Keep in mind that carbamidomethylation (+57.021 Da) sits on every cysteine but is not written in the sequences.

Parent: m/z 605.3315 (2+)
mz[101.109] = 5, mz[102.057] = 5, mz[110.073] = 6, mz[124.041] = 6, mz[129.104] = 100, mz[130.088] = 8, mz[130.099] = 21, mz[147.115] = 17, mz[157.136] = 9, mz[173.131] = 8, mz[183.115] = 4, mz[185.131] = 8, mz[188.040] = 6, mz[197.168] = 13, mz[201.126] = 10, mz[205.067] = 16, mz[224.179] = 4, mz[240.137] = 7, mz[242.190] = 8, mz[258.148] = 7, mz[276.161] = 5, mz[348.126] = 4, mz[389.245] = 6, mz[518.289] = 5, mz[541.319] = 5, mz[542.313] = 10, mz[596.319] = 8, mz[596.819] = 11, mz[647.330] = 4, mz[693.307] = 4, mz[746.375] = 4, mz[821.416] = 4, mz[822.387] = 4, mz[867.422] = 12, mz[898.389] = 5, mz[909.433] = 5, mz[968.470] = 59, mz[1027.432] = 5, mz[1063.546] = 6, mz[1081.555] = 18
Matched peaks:
- 147.115: y1 +K
- 276.161: y2 +E
- 389.245: y3 +L
- 518.289: y4 +E
- 647.330: y5 +E
- 867.422: y7 +GY
- 968.470: y8 +T
- 1081.555: y9 +I
- 242.190: b2 +KI
- 821.416: b7
- 1063.546: b9 +LE
- 129.104: y1-H2O
- 130.088: y1-NH3
- 258.148: y2-H2O
- 224.179: b2-H2O
- 101.109: a1
- 596.319: precursor-H2O 2+
- 596.819: precursor-NH3 2+
- 102.057: immonium E
Best candidate: KITGYEELEK (secure)
Precursor mass error: +16.2 ppm
Share of listed intensity explained: 65%
Bond coverage: 8 of 9
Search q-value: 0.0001
Precursor neutral mass: 1208.648 Da

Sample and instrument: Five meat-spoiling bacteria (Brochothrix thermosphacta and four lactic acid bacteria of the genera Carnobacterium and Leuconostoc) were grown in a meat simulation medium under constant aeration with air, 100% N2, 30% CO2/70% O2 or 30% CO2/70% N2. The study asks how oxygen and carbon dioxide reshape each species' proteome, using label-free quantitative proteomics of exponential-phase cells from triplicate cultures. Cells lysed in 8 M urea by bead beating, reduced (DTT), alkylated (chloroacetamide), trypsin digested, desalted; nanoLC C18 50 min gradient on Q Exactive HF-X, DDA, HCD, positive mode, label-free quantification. The sample: material: bacterial cells; medium: meat simulation medium; time: exponential growth phase. Cleaved with trypsin. The instrument was Q Exactive HF-X, and the fragmentation method was HCD.